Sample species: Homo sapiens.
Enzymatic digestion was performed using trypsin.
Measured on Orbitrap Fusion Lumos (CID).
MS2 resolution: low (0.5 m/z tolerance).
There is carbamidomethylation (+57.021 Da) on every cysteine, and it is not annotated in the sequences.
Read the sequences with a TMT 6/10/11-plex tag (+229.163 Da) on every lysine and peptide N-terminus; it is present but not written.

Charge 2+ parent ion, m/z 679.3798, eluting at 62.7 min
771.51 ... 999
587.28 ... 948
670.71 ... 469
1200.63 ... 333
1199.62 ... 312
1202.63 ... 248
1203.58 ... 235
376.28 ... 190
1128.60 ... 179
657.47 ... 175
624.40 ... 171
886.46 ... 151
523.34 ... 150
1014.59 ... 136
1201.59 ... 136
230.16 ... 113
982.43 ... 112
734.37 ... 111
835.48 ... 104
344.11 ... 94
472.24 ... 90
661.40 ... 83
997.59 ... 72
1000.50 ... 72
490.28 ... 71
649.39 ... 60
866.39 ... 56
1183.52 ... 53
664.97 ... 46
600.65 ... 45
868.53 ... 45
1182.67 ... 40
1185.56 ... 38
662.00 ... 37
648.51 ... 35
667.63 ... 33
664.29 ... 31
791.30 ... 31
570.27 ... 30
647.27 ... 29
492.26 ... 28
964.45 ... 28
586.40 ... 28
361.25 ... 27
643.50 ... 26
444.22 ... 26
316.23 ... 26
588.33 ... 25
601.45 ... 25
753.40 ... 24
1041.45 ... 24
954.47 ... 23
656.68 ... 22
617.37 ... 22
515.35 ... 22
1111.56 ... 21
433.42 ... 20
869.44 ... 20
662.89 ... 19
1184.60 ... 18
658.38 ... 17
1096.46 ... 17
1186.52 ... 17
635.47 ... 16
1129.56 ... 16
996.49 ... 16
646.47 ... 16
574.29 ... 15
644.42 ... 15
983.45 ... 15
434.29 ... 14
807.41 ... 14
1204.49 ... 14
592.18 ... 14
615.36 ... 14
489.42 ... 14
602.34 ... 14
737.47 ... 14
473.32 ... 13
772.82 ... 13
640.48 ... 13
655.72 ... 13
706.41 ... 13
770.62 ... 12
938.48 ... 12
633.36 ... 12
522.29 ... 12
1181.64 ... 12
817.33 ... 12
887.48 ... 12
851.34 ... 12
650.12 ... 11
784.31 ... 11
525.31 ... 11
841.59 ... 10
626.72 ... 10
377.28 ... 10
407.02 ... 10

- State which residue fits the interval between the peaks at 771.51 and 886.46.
  The step is 114.95; aspartate (D) has residue mass 115.03 and matches it.

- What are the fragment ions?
  376.28: y1 +K, 523.34: y2 +F, 624.40: y3 +T, 771.51: y4 +F, 886.46: y5 +D, 1014.59: y6 +Q, 344.11: b1 +N, 472.24: b2 +Q, 587.28: b3 +D, 734.37: b4 +F, 835.48: b5 +T, 982.43: b6 +F, 753.40: y4-H2O, 868.53: y5-H2O, 997.59: y6-NH3, 570.27: b3-NH3, 964.45: b6-H2O, 316.23: a1, 954.47: a6, 670.71: parent-H2O 2+, 377.28: y1 isotope, 473.32: b2 isotope, 588.33: b3 isotope, 887.48: y5 isotope, 983.45: b6 isotope

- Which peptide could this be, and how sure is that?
  NQDFTFK - confident